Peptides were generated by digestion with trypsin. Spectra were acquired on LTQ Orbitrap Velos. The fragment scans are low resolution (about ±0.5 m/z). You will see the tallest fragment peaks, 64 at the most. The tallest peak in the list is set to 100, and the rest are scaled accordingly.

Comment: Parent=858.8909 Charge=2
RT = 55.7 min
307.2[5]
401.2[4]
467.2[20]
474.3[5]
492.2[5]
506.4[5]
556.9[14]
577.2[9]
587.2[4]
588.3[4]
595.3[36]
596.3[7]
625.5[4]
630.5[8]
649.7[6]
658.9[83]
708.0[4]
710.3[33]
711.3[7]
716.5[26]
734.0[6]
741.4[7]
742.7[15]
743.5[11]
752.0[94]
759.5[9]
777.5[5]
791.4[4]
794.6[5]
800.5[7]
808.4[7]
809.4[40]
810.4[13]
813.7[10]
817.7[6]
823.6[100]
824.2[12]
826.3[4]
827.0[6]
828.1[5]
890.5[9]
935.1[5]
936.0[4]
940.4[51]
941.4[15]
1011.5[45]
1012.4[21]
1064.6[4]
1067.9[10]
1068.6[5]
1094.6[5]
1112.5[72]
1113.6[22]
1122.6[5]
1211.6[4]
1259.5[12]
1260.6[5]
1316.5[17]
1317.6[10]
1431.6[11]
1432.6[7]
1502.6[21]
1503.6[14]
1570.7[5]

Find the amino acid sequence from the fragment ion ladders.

From precursor m/z 858.8909 and charge 2+, the neutral mass comes to 1715.767 Da.

Take water plus a proton (19.018) as the start and read the y series from the C-terminus:
y2 307.2: +288.2 = a gap that may be C(+57.02) + K/Q (this step gives no order)
y3 467.2: +160.0 = C(+57.02)
y4 595.3: +128.1 = K/Q
y5 710.3: +115.0 = D
y6 809.4: +99.1 = V
y7 940.4: +131.0 = M
y8 1011.5: +71.1 = A
y9 1112.5: +101.0 = T
y10 1259.5: +147.0 = F
y11 1316.5: +57.0 = G
y12 1431.6: +115.1 = D
y13 1502.6: +71.0 = A
MH+ minus the last y ion: 214.2 = a gap that may be D + V, or L/I + T (this step gives no order)

The b series is read from the N-terminus and starts from a proton (1.007):
b(n) 401.2: +400.2 = unidentified residues
b(n) 777.5: +376.3 = unidentified residues
b(n) 1122.6: +345.1 = unidentified residues
b(n) 1570.7: +448.1 = unidentified residues
Gap between the last b ion and the whole peptide (MH+, less water): 128.1 = K/Q

The complement of y 307.2 lies 160.1 from b 1570.7: C(+57.02)

That gives <214.2>ADGFTAMVD(K/Q)C(cam)C(cam)(K/Q); these steps do not settle the rest.

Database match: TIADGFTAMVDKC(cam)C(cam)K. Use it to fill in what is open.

The gap of 214.2 is TI, calculated 214.132.
Its calculated mass is 1715.768 Da, and the precursor gives 1715.767.

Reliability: almost certain, 99%
Fragment annotation: 307.2 -> y2, 401.2 -> b4, 467.2 -> y3, 506.4 -> y8²⁺, 556.9 -> y9²⁺, 577.2 -> y4-H2O or a6, 587.2 -> b6-H2O, 595.3 -> y4, 596.3 -> y4 13C, 630.5 -> y10²⁺, 658.9 -> y11²⁺, 710.3 -> y5, 711.3 -> y5 13C, 716.5 -> y12²⁺, 742.7 -> y13-H2O²⁺, 752.0 -> y13²⁺, 759.5 -> b8-H2O, 777.5 -> b8, 791.4 -> y6-H2O, 808.4 -> y14²⁺, 809.4 -> y6, 810.4 -> y6 13C, 890.5 -> b9-H2O, 940.4 -> y7, 941.4 -> y7 13C, 1011.5 -> y8, 1012.4 -> y8 13C, 1112.5 -> y9, 1113.6 -> y9 13C, 1122.6 -> b11, 1259.5 -> y10, 1260.6 -> y10 13C, 1316.5 -> y11, 1317.6 -> y11 13C, 1431.6 -> y12, 1432.6 -> y12 13C, 1502.6 -> y13, 1503.6 -> y13 13C, 1570.7 -> b14